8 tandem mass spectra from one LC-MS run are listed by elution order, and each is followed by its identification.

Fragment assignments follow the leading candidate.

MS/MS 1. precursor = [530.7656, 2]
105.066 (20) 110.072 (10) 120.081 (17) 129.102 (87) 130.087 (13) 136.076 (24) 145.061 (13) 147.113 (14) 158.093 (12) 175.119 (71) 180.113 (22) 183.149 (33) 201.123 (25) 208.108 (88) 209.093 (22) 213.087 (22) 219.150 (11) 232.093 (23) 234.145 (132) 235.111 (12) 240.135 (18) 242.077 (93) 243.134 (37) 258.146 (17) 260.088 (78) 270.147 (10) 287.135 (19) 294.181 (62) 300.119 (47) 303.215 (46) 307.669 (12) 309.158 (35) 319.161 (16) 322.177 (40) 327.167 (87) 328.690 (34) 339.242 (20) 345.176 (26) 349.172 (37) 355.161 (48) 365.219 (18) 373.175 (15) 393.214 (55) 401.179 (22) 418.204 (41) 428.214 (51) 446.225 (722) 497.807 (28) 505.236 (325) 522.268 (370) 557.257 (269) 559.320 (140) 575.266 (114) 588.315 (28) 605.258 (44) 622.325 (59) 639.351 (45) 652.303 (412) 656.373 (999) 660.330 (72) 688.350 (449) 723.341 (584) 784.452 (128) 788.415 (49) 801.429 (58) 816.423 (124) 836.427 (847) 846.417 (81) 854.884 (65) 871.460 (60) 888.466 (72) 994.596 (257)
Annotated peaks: 147.113 [y1 +K] | 234.145 [y2 +S] | 349.172 [y3 +D] | 446.225 [y4 +P] | 575.266 [y5 +E] | 688.350 [y6 +I] | 801.429 [y7 +I] | 888.466 [y8 +S] | 260.088 [b3 +N[+0.9840]GS] | 373.175 [b4 +I] | 129.102 [y1-H2O] | 130.087 [y1-NH3] | 428.214 [y4-H2O] | 557.257 [y5-H2O] | 242.077 [b3-H2O] | 355.161 [b4-H2O] | 145.061 [a2] | 232.093 [a3] | 345.176 [a4] | 240.135 [int GSI-H2O] | 258.146 [int GSI] | 300.119 [int PDS]
Best match: N[+0.9840]GSIIEPDSK
Estimated probability: 0.90
Could also be: none
PTMs: deamidation on N1 | Source protein: Citrate synthase (PPAR00522_LOCUS15355, A0A6U0X887)

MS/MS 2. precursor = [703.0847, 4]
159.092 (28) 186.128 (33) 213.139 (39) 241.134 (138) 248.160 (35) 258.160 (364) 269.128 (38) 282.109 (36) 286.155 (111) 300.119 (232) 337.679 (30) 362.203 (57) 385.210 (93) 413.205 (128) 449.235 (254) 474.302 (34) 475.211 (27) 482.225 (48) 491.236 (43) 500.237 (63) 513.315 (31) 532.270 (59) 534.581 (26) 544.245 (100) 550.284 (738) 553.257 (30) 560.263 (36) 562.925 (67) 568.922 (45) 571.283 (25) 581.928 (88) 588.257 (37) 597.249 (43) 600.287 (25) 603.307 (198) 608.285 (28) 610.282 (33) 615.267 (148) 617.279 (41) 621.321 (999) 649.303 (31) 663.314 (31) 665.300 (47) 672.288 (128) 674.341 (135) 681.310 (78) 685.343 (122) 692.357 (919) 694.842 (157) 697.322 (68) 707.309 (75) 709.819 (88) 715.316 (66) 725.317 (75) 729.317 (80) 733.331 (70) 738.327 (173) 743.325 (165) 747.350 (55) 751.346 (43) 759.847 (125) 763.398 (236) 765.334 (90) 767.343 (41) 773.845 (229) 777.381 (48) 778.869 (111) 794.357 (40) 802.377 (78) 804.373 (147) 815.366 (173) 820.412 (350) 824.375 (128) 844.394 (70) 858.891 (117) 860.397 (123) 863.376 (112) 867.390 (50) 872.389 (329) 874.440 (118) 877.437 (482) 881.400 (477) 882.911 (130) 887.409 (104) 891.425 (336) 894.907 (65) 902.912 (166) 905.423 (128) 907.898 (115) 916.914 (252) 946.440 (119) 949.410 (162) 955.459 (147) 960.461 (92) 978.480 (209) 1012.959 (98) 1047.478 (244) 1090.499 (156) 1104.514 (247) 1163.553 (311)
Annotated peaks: 248.160 [y2 +TK] | 362.203 [y3 +N] | 449.235 [y4 +S] | 550.284 [y5 +T] | 621.321 [y6 +A] | 692.357 [y7 +A] | 763.398 [y8 +A] | 820.412 [y9 +G] | 877.437 [y10 +G] | 978.480 [y11 +T] | 1163.553 [y14 +GGA] | 778.869 [y17++ +HQQ] | 891.425 [y19++ +PQ] | 955.459 [y21++ +GA] | 1012.959 [y22++ +N[+0.9840]] | 286.155 [b2 +WV] | 759.847 [b14++] | 532.270 [y5-H2O] | 603.307 [y6-H2O] | 674.341 [y7-H2O] | 337.679 [y7-H2O++] | 860.397 [y10-NH3] | 960.461 [y11-H2O] | 882.911 [y19-NH3++] | 946.440 [y21-H2O++] | 1047.478 [y23-H2O++] | 1104.514 [y24-NH3++] | 751.346 [b14-NH3++] | 815.366 [b15-NH3++] | 872.389 [b17-NH3++] | 907.898 [b18-NH3++] | 258.160 [a2] | 282.109 [int PSD-H2O] | 300.119 [int PSD] | 413.205 [int PSDL] | 491.236 [int PQHQ] | 500.237 [int PSDLS] | 159.092 [Imm-W]
Best match: WVPSDLSN[+0.9840]GAPQHQQGGATGGAAATSNTK
Estimated probability: 0.85
Could also be: anything else - 0.15
PTMs: deamidation on N8 | Source protein: methylmalonate-semialdehyde dehydrogenase (CoA acylating) (PPAR00522_LOCUS416, A0A7S0UIT6)

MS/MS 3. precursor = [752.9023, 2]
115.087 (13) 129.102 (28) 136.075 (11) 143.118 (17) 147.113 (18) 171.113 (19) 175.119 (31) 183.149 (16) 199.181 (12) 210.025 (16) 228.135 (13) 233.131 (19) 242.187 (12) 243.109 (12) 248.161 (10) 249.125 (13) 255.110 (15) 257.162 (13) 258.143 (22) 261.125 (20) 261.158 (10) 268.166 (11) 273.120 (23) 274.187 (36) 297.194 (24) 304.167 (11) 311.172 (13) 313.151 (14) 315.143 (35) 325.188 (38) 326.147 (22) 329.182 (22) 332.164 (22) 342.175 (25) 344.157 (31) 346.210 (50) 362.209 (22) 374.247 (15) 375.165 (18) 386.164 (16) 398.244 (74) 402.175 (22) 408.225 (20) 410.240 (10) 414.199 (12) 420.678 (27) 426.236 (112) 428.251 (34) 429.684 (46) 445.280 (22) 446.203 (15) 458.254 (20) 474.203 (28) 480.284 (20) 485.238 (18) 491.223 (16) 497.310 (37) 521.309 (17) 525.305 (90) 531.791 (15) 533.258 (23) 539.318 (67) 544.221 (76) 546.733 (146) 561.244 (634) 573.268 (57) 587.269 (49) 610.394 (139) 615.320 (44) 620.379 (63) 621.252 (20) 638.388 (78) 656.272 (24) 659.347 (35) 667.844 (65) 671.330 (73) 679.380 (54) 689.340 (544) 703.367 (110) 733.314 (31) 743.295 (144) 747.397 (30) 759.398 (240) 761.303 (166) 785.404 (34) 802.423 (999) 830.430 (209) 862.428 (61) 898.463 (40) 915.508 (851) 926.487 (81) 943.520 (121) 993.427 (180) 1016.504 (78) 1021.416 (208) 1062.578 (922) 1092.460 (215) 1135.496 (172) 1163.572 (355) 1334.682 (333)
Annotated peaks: 175.119 [y1 +R] | 304.167 [y2 +E] | 561.244 [y4 +PC[+57.0215]] | 689.340 [y5 +K] | 802.423 [y6 +L] | 915.508 [y7 +I] | 458.254 [y7++] | 1062.578 [y8 +F] | 531.791 [y8++] | 1334.682 [y11 +GNT] | 667.844 [y11++] | 171.113 [b2 +VA] | 228.135 [b3 +G] | 342.175 [b4 +N] | 703.367 [b7 +TFI] | 521.309 [b10++ +LKP] | 544.221 [y4-NH3] | 671.330 [y5-H2O] | 785.404 [y6-NH3] | 573.268 [b6-NH3] | 143.118 [a2] | 242.187 [int LK] | 243.109 [int AGN] | 249.125 [int TF] | 255.110 [int GNT-H2O] | 261.158 [int FI] | 273.120 [int GNT] | 344.157 [int AGNT] | 362.209 [int TFI]
Best match: VAGNTFILKPC[+57.0215]ER
Estimated probability: 0.99
Could also be: none
PTMs: carbamidomethylation on C11 | Source protein: methylmalonate-semialdehyde dehydrogenase (CoA acylating) (PPAR00522_LOCUS416, A0A7S0UIT6) | Specificity: one end was not made by the enzyme

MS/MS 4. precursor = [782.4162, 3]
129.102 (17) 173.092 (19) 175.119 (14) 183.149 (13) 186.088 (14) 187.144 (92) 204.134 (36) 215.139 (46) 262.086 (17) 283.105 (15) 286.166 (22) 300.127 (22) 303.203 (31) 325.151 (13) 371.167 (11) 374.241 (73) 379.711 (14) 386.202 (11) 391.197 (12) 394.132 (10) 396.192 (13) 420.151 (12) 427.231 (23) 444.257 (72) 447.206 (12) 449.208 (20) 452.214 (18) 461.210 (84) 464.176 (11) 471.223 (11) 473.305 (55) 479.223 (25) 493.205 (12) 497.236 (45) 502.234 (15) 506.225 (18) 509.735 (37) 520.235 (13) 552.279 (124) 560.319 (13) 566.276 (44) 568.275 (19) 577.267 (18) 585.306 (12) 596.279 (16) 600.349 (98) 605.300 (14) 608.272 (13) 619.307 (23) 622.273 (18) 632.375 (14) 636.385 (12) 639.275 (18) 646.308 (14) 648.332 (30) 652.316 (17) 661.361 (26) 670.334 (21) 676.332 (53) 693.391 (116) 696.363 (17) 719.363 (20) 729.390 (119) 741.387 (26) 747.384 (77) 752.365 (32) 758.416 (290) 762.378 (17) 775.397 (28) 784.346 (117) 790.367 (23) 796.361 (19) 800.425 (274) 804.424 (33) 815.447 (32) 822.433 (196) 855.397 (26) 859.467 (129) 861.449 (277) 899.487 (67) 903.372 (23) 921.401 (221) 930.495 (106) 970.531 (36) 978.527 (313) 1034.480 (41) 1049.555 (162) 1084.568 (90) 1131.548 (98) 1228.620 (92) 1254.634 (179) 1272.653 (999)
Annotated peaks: 175.119 [y1 +R] | 560.319 [y5] | 661.361 [y6 +T] | 758.416 [y7 +P] | 379.711 [y7++] | 859.467 [y8 +T] | 930.495 [y9 +A] | 1272.653 [y13] | 632.375 [b6] | 861.449 [b8 +DN] | 741.387 [y7-NH3] | 1254.634 [y13-H2O] | 729.390 [b7-H2O] | 648.332 [b13-NH3++] | 386.202 [int TGNL] | 464.176 [int AYDN] | 471.223 [int PTTGN]
Best match: VKAVAYDNPIPGSTATPTTGNLR at M+2
Estimated probability: 0.90
Could also be: none
PTMs: none | Source protein: Alpha-1,4 glucan phosphorylase (PPAR00522_LOCUS10682, A0A7S0V133)

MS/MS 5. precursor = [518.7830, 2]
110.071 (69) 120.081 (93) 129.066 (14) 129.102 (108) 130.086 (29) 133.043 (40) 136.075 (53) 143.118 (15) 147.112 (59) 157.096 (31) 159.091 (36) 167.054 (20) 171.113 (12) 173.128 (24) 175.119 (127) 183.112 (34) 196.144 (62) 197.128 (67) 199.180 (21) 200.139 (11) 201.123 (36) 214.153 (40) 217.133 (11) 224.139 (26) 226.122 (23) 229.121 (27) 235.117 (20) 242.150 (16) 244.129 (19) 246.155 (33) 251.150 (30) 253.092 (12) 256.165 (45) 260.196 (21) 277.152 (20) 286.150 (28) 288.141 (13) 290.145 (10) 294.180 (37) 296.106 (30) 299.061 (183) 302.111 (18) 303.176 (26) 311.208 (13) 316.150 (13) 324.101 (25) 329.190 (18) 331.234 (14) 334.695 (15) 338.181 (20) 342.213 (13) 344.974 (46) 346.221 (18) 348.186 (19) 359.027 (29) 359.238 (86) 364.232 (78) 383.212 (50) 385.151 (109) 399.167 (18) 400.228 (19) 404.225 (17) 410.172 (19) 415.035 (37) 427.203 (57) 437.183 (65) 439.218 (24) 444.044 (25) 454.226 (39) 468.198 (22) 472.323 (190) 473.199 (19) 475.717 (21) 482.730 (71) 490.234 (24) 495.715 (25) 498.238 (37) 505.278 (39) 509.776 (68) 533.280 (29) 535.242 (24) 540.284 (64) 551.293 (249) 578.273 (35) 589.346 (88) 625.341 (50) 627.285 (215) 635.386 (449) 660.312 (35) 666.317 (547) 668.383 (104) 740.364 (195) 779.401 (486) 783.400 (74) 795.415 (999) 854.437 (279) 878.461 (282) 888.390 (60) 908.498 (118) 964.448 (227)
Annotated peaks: 175.119 [y1 +R] | 303.176 [y2 +Q] | 404.225 [y3 +T] | 551.293 [y4 +F] | 666.317 [y5 +D] | 779.401 [y6 +L] | 878.461 [y7 +V] | 157.096 [b2 +GV] | 256.165 [b3 +V] | 286.150 [y2-NH3] | 533.280 [y4-H2O] | 129.102 [a2] | 120.081 [Imm-F]
Best match: GVVLDFTQR at M+2
Estimated probability: 0.90
Could also be: none
PTMs: none

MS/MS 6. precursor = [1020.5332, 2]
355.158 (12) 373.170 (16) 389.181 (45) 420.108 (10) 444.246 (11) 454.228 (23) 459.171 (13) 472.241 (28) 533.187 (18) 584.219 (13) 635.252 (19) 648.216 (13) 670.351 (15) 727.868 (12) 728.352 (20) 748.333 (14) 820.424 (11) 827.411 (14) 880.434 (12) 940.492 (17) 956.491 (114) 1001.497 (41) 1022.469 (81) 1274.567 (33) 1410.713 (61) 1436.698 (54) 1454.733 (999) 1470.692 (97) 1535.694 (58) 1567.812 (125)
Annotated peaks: 827.411 [y6] | 940.492 [y7 +I] | 1454.733 [y12] | 727.868 [y12++] | 1567.812 [y13 +I] | 373.170 [b4] | 472.241 [b5 +V] | 355.158 [b4-H2O] | 454.228 [b5-H2O] | 444.246 [a5]
Best match: AATEVIPTSTQIVHTEWR at M+1
Estimated probability: 0.90
Could also be: none
PTMs: none | Source protein: ACT domain-containing protein (PPAR00522_LOCUS12570, A0A7S0V0Y4)

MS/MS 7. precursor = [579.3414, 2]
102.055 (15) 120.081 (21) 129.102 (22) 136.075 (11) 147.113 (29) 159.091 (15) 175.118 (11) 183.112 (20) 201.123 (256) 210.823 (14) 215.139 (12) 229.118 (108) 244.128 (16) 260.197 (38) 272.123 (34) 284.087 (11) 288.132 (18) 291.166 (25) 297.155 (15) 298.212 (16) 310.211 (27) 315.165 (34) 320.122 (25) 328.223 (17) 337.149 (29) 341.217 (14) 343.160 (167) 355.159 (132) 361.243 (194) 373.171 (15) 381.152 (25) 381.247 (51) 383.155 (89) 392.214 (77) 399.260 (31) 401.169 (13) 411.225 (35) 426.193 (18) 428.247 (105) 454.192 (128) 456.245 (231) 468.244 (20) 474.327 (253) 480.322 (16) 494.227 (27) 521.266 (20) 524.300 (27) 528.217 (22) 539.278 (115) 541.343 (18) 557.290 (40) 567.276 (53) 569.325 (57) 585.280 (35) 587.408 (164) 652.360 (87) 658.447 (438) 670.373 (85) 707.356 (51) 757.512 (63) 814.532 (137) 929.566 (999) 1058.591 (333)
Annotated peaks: 147.113 [y1 +K] | 260.197 [y2 +L] | 361.243 [y3 +T] | 474.327 [y4 +I] | 587.408 [y5 +I] | 658.447 [y6 +A] | 757.512 [y7 +V] | 814.532 [y8 +G] | 929.566 [y9 +N[+0.9840]] | 1058.591 [y10 +E] | 229.118 [b2 +VE] | 401.169 [b4 +N[+0.9840]G] | 129.102 [y1-H2O] | 399.260 [y8-NH3++] | 383.155 [b4-H2O] | 201.123 [a2] | 373.171 [a4] | 215.139 [int IT] | 272.123 [int N[+0.9840]GV] | 298.212 [int AII] | 310.211 [int IIT-H2O] | 328.223 [int IIT] | 341.217 [int GVAI] | 343.160 [int N[+0.9840]GVA] | 102.055 [Imm-E]
Best match: VEN[+0.9840]GVAIITLK
Estimated probability: 0.99
Could also be: none
PTMs: deamidation on N3 | Source protein: 3-hydroxyacyl-CoA dehydrogenase (PPAR00522_LOCUS4198, A0A7S0UTE4)

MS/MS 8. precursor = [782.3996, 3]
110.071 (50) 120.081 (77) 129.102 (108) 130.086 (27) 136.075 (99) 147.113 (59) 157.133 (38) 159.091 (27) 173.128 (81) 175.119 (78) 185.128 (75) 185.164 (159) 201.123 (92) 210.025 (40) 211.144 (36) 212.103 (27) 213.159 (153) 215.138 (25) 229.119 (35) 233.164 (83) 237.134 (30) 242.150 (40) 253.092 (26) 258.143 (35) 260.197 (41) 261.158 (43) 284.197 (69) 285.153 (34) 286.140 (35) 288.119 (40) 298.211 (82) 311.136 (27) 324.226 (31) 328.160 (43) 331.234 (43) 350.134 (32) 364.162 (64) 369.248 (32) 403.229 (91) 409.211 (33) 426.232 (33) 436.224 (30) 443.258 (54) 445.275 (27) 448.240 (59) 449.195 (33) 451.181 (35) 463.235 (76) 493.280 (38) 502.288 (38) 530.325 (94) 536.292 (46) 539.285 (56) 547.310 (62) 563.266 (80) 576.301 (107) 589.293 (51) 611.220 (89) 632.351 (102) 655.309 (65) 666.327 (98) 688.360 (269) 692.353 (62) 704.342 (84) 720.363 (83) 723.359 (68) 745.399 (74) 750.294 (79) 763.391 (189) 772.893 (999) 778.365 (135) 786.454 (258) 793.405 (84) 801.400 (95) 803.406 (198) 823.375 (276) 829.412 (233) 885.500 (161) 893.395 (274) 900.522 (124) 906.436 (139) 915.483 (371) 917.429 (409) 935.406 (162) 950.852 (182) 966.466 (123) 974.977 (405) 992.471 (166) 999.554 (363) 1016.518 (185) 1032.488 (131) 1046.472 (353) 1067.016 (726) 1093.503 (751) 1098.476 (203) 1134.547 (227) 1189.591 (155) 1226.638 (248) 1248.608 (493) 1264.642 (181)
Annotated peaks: 175.119 [y1 +R] | 403.229 [y3 +VE] | 589.293 [y5 +AD] | 688.360 [y6 +V] | 917.429 [y8 +ND] | 1226.638 [y11 +PLV] | 1067.016 [y20++] | 213.159 [b2 +VI] | 284.197 [b3 +A] | 823.375 [b8] | 763.391 [b15-NH3++] | 185.164 [a2] | 286.140 [int DVA] | 298.211 [int IAI] | 539.285 [int PLVND]
Best match: VIAISSDDPKAPLVNDVADVER with a sodium ion in place of a proton (+21.982 Da) (unlocalised)
Estimated probability: 0.90
Could also be: none
Source protein: inorganic diphosphatase (PPAR00522_LOCUS8667, A0A7S0YIG5)

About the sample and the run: Species sampled: Polytomella sp. SAG 198.80. Sample conditions: strain: SAG 198.80; material: cells; medium: HBP medium with butyrate (1 gC/L); time: exponential growth phase. The proteins were cleaved with trypsin. Acquired on Q Exactive HF.